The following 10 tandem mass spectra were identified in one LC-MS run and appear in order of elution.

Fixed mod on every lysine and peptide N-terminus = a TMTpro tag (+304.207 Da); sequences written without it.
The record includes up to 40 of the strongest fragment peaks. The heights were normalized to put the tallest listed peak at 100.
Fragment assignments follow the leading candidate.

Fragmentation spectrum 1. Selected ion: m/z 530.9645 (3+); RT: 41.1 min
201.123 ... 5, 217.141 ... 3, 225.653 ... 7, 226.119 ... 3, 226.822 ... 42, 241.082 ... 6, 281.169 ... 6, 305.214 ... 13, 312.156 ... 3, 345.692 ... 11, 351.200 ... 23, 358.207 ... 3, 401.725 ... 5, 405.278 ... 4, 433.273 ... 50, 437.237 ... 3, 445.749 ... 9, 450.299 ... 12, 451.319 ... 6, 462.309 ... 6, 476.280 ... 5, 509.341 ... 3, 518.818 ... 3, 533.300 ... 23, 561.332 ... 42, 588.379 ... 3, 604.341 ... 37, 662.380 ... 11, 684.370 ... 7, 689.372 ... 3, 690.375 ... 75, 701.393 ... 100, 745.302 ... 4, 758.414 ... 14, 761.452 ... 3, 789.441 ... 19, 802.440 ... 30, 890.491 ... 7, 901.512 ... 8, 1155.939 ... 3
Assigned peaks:
701.39 → y7
690.38 → b3
433.27 → b1
561.33 → b2
604.34 → y6
802.44 → y8
351.20 → y7(2+)
533.30 → y5
789.44 → b4
305.21 → intact tag
662.38 → a3
901.51 → y9
684.37 → y7-17
890.49 → b5
401.73 → y8(2+)
201.12 → internal-VT
476.28 → y4
405.28 → a1
226.12 → internal-PAG
358.21 → y3-17
761.45 → a4
Possible identities:
1. QQEVTPAGTSIR - 99%
PTMs: only the fixed ones | Formula: C61[13C]7H116N18[15N]2O23 | Backbone bonds with an ion: 8 of 11

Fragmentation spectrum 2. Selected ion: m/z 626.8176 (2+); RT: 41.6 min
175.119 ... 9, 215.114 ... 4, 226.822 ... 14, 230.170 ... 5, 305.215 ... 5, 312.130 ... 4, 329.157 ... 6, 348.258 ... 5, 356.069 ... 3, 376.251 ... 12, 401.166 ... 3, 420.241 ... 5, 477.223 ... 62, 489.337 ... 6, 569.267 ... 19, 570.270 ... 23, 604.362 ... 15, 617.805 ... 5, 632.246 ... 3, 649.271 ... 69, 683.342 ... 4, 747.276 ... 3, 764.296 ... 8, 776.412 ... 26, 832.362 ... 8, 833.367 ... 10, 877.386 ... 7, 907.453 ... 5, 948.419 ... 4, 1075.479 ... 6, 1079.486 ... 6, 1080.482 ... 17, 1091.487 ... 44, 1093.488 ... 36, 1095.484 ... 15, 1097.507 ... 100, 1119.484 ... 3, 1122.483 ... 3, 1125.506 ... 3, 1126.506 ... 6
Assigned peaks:
649.27 → y6
477.22 → y4
776.41 → b5
604.36 → b3
376.25 → b1
175.12 → y1
764.30 → y7
877.39 → y8
489.34 → b2
329.16 → y3-17
348.26 → a1
617.81 → p-18(2+)
907.45 → b6
305.22 → intact tag
215.11 → y2-17
632.25 → y6-17
747.28 → y7-17
401.17 → internal-LDGD
Possible identities:
1. ALDGDMNGR - 99%
PTMs: only the fixed ones | Formula: C44[13C]7H86N14[15N]2O18S | Backbone bonds with an ion: 6 of 8

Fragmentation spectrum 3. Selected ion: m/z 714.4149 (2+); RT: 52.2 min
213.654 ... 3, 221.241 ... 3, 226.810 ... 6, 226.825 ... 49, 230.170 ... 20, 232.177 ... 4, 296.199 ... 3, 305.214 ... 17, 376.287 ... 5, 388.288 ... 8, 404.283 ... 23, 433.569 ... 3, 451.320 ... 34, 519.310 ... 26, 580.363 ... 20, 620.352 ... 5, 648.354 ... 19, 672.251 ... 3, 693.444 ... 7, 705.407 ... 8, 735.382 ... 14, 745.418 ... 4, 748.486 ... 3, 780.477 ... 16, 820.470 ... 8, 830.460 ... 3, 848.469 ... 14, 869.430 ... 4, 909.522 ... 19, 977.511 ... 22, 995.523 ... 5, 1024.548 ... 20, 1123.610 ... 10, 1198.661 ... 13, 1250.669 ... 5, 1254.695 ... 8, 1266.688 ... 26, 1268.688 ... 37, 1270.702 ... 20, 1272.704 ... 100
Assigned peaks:
451.32 → y1
519.31 → b2
404.28 → b1
977.51 → b6
580.36 → y2
1024.55 → y6
909.52 → y5
648.35 → b3
305.21 → intact tag
780.48 → y4
735.38 → b4
848.47 → b5
705.41 → p-18(2+)
820.47 → a5
693.44 → y3
376.29 → a1
620.35 → a3
830.46 → b5-18
Possible identities:
1. VDESLEK - 99%
PTMs: only the fixed ones | Formula: C50[13C]14H108N10[15N]4O21 | Backbone bonds with an ion: 6 of 6

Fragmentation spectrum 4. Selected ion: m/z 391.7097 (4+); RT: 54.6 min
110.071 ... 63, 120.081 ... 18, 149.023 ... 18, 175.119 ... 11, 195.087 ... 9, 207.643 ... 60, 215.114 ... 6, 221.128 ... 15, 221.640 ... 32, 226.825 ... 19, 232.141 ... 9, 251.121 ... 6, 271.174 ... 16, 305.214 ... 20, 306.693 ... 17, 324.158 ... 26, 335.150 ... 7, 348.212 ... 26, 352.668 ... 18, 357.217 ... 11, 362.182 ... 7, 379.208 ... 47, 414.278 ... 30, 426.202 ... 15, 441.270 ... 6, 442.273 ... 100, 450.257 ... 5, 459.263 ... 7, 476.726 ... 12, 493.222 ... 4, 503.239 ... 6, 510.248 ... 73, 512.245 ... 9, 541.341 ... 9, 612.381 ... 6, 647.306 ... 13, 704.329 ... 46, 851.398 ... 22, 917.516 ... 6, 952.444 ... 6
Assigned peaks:
442.27 → b1
510.25 → y4
110.07 → imm. H
379.21 → y3
704.33 → y6
221.64 → b1(2+)
414.28 → a1
348.21 → b4-18(2+)
324.16 → y5(2+)
851.40 → y7
305.21 → intact tag
352.67 → y6(2+)
120.08 → imm. F
306.69 → b3(2+)
271.17 → b2(2+)
426.20 → y7(2+)
647.31 → y5
476.73 → y8(2+)
175.12 → y1
357.22 → b4(2+)
195.09 → internal-GH
541.34 → b2
512.25 → y9(2+)
232.14 → y2
362.18 → y3-17
459.26 → b6(2+)
612.38 → b3
952.44 → y8
917.52 → b6
215.11 → y2-17
503.24 → y9-18(2+)
450.26 → b6-18(2+)
493.22 → y4-17
Possible identities:
1. HVATFGHMFGR - 99%
PTMs: only the fixed ones | Formula: C65[13C]7H107N19[15N]2O16S | Backbone bonds with an ion: 10 of 10

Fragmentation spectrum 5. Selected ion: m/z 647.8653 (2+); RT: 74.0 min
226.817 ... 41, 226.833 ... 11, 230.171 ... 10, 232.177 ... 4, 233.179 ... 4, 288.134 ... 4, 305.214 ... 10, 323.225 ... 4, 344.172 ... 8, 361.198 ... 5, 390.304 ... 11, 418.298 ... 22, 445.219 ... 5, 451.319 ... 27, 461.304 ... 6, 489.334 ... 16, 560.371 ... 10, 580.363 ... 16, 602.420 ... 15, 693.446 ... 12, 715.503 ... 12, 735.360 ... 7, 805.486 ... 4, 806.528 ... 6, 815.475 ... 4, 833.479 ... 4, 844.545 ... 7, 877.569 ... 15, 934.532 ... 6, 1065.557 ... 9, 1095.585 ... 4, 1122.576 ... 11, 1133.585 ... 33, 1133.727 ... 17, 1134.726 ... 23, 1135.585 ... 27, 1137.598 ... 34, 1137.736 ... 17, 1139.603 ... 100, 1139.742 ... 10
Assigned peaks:
305.21 → intact tag
560.37 → b3
344.17 → y2-17
735.36 → y5
934.53 → b6
461.30 → b2
445.22 → y3-17
361.20 → y2
833.48 → b5
805.49 → a5
815.48 → b5-18
Possible identities:
1. GVVSWTWR - 90%
PTMs: only the fixed ones | Formula: C55[13C]7H92N14[15N]2O14 | Backbone bonds with an ion: 4 of 7

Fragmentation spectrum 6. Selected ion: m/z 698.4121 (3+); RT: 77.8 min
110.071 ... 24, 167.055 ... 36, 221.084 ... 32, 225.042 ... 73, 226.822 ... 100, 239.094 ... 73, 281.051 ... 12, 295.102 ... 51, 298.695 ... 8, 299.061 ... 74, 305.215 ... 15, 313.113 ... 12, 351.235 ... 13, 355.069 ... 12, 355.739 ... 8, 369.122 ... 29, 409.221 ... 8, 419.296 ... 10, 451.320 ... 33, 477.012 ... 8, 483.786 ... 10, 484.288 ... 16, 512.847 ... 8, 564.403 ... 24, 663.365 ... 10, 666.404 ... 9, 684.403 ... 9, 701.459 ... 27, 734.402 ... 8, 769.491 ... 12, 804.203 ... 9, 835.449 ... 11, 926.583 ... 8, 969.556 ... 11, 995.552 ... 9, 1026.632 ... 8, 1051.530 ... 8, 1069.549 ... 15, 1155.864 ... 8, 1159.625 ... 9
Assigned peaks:
451.32 → y1
701.46 → y3
110.07 → imm. H
564.40 → y2
1069.55 → b8
305.22 → intact tag
351.24 → y3(2+)
835.45 → b6
663.37 → b4
512.85 → y6(2+)
1051.53 → b8-18
734.40 → b5
Possible identities:
1. EASAATFSPLIHLK - 99%
PTMs: only the fixed ones | Formula: C84[13C]14H159N19[15N]4O26 | Backbone bonds with an ion: 7 of 13

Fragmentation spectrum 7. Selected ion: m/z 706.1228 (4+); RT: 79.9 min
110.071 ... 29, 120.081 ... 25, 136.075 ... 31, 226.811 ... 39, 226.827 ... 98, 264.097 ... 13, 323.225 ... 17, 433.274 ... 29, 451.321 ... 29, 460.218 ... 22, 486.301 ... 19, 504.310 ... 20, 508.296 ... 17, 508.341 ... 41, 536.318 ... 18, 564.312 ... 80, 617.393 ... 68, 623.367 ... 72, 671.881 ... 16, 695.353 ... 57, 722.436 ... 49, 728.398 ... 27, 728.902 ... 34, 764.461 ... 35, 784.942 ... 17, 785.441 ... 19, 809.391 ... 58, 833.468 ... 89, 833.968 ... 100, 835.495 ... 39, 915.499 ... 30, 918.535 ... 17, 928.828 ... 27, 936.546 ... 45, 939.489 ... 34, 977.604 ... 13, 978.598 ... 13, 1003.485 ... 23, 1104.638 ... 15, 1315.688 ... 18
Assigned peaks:
833.97 → y11(2+) isotope
833.47 → y11(2+)
564.31 → b3
809.39 → b5
695.35 → b4
728.90 → y9(2+) isotope
136.08 → imm. Y
433.27 → b2
728.40 → y9(2+)
486.30 → y4
785.44 → y10(2+) isotope
536.32 → a3
784.94 → y10(2+)
Possible identities:
1. AGMMNPSYPLNYMEKPLTR - 90%
PTMs: only the fixed ones | Formula: C113[13C]14H203N27[15N]4O34S3 | Backbone bonds with an ion: 8 of 18

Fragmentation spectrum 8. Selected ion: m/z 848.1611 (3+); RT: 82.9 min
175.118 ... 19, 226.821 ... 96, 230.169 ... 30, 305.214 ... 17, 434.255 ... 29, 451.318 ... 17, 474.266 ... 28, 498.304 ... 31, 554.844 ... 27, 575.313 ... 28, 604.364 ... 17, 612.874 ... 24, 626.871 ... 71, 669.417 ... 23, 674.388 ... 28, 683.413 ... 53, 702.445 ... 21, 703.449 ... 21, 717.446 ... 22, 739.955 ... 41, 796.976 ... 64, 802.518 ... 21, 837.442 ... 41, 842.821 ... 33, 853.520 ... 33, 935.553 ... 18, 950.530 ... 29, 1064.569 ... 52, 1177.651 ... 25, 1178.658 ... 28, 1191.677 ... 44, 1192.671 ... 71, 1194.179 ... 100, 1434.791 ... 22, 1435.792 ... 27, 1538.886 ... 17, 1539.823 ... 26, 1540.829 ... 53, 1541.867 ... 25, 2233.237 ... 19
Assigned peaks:
626.87 → b6(2+)
796.98 → b9(2+)
683.41 → b7(2+)
1064.57 → y9
837.44 → y7
739.96 → b8(2+)
853.52 → b10(2+)
498.30 → b3(2+)
950.53 → y8
434.26 → b1
575.31 → y5
474.27 → y4
1178.66 → y10 isotope
1435.79 → y13 isotope
554.84 → b4(2+)
1177.65 → y10
1434.79 → y13
175.12 → y1
305.21 → intact tag
Possible identities:
1. EKELGSIINLYVTPTTR - 99%
PTMs: only the fixed ones | Formula: C102[13C]14H194N24[15N]4O34 | Backbone bonds with an ion: 11 of 16

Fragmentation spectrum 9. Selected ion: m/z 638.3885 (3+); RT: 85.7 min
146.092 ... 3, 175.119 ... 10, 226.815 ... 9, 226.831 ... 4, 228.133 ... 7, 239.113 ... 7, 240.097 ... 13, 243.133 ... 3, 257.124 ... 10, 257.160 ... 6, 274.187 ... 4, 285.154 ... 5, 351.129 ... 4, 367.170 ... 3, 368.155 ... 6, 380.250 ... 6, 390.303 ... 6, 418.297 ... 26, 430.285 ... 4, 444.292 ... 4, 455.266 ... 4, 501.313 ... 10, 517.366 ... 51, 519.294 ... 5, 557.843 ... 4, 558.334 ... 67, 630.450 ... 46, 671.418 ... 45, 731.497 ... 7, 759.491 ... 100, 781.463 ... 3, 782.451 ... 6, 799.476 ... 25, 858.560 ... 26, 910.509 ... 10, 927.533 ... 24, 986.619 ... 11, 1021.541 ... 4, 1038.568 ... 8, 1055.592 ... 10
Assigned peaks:
759.49 → b4
558.33 → y6
517.37 → b2
630.45 → b3
671.42 → y7
418.30 → b1
858.56 → b5
799.48 → y8
927.53 → y9
986.62 → b6
910.51 → y9-17
501.31 → y5
1055.59 → y10
257.12 → internal-QQ
175.12 → y1
1038.57 → y10-17
228.13 → internal-VQ
731.50 → a4
782.45 → y8-17
257.16 → y2-17
390.30 → a1
285.15 → internal-LGGG
444.29 → y4
274.19 → y2
243.13 → internal-LE
Possible identities:
1. LVLEVQQQLGGGIVR - 99%
PTMs: only the fixed ones | Formula: C79[13C]7H150N22[15N]2O24 | Backbone bonds with an ion: 13 of 14

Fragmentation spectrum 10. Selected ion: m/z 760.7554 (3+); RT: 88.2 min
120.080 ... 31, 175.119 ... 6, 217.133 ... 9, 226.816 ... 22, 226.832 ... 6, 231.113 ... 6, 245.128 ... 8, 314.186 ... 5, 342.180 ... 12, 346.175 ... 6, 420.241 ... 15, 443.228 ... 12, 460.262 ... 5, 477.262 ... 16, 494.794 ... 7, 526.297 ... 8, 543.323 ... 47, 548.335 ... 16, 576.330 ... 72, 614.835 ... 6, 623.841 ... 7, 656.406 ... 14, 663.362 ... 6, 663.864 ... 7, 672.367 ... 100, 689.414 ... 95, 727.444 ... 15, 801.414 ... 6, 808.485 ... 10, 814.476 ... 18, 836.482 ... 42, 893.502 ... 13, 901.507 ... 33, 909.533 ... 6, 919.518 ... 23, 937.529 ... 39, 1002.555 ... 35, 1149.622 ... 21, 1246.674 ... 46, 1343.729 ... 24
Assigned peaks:
672.37 → y13(2+)
689.41 → b4
576.33 → b3
543.32 → y5
1246.67 → y12
836.48 → b5
937.53 → b6
1002.56 → y10
901.51 → y9
120.08 → imm. F
1343.73 → y13
919.52 → b6-18
1149.62 → y11
814.48 → y8
477.26 → b2
548.34 → a3
727.44 → y7
420.24 → b1
656.41 → y6
893.50 → y17-18(2+)
342.18 → internal-PPF
443.23 → internal-FTPP
808.49 → a5
217.13 → internal-PF-28
526.30 → y5-17
245.13 → internal-PF
663.86 → y13-18(2+) isotope
623.84 → y12(2+)
909.53 → a6
614.84 → y12-18(2+)
175.12 → y1
663.36 → y13-18(2+)
346.18 → internal-FTP
Possible identities:
1. DGVLFTPPFTSSALPGITR - 99%
PTMs: only the fixed ones | Formula: C99[13C]7H167N23[15N]2O30 | Backbone bonds with an ion: 15 of 18

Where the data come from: The peptides come from proteins digested with trypsin. Acquisition instrument: Orbitrap Fusion Lumos.